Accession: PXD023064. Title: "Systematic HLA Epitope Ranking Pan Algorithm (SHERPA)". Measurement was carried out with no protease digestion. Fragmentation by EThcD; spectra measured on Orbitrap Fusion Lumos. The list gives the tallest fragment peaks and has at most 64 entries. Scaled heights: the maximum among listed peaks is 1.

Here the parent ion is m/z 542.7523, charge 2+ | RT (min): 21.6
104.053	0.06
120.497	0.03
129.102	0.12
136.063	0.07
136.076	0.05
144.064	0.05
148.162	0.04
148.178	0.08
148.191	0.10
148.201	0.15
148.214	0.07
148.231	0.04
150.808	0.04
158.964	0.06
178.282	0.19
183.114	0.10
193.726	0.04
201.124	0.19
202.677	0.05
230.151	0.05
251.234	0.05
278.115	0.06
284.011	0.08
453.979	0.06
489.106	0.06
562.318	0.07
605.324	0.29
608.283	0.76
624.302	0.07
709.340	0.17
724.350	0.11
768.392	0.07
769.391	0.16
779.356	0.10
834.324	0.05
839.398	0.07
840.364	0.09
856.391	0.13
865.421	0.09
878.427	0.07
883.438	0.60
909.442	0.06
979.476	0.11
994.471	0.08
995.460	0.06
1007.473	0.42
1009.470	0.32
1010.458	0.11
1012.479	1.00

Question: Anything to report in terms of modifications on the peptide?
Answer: Modifications to report: none.

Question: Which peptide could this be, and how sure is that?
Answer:
- EVMTKYNEA (prob. 0.99)

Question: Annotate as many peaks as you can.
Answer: 104.053 = immonium M | 136.076 = immonium Y | 201.124 = a2 | 230.151 = int(TK) | 278.115 = int(YN) | 605.324 = c5-H | 608.283 = z5 | 624.302 = y5 | 709.340 = z6 | 768.392 = c6-H | 769.391 = c6 | 840.364 = z7 | 856.391 = y7 | 883.438 = c7 | 995.460 = b8 | 1012.479 = c8

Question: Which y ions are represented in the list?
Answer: y5 and y7.

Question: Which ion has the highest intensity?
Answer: m/z 1012.479 represents c8, namely the first 8 residues (EVMTKYNE), charge 1+.

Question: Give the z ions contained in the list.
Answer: z5, z6 and z7.

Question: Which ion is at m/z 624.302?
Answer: m/z 624.302 is assigned as y5, that is, the last 5 residues (KYNEA), charge 1+.